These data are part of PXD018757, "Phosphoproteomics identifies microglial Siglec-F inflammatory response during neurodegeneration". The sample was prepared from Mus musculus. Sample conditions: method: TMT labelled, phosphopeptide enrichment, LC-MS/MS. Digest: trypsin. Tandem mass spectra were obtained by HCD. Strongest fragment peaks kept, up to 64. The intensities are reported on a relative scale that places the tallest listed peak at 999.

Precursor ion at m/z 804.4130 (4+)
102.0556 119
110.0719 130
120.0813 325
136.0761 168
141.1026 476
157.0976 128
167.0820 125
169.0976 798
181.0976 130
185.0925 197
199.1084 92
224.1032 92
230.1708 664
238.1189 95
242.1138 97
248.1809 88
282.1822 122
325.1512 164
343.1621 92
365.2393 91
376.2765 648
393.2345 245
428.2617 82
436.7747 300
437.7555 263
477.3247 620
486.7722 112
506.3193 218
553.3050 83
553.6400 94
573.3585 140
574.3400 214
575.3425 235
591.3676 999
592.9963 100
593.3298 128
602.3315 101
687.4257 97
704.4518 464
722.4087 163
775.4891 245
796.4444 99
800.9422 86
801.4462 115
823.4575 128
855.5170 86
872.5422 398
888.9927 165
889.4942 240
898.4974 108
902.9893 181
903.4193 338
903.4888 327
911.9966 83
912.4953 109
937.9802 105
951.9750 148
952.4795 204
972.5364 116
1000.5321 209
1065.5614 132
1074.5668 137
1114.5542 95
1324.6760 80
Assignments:
m/z 376.2765: y(1)
m/z 477.3247: y(2)
m/z 591.3676: y(3)
m/z 704.4518: y(4)
m/z 775.4891: y(5)
m/z 872.5422: y(6)
m/z 436.7747: y(6)++
m/z 393.2345: b(1)
m/z 506.3193: b(2)
m/z 573.3585: y(3)-H2O
m/z 574.3400: y(3)-NH3
m/z 687.4257: y(4)-NH3
m/z 855.5170: y(6)-NH3
m/z 428.2617: y(6)-NH3++
m/z 575.3425: b(3)-H3PO4
m/z 722.4087: b(4)-H3PO4
m/z 823.4575: b(5)-H3PO4
m/z 903.4193: b(5)-H2O
m/z 911.9966: b(12)-H3PO4++
m/z 951.9750: b(12)-H2O++
m/z 365.2393: a(1)
m/z 141.1026: internal PA-CO
m/z 157.0976: internal PS-CO
m/z 167.0820: internal PS-H2O
m/z 169.0976: internal PA
m/z 181.0976: internal TP-H2O
m/z 185.0925: internal PS
m/z 199.1084: internal TP
m/z 224.1032: internal PSG-H2O
m/z 242.1138: internal PSG
m/z 282.1822: internal PAL
m/z 602.3315: internal EK(tmt)D
m/z 796.4444: internal PPEK(tmt)D
m/z 102.0556: Imm-E
m/z 120.0813: Imm-F
m/z 136.0761: Imm-Y
m/z 230.1708: tag ion
m/z 912.4953: b(12)-H3PO4++ iso1
m/z 952.4795: b(12)-H2O++ iso1
Peptide call: (tmt)-YLS(ph)FTPPEK(tmt)DGFPSGT(ph)PALNTK(tmt)
Confidence in the match: 0.40
Alternative assignments: (tmt)-YLS(ph)FTPPEK(tmt)DGFPS(ph)GTPALNTK(tmt) - 0.35; (tmt)-YLS(ph)FT(ph)PPEK(tmt)DGFPSGTPALNTK(tmt) - 0.20
Organism: Mus musculus | Measured neutral mass: 3213.623 Da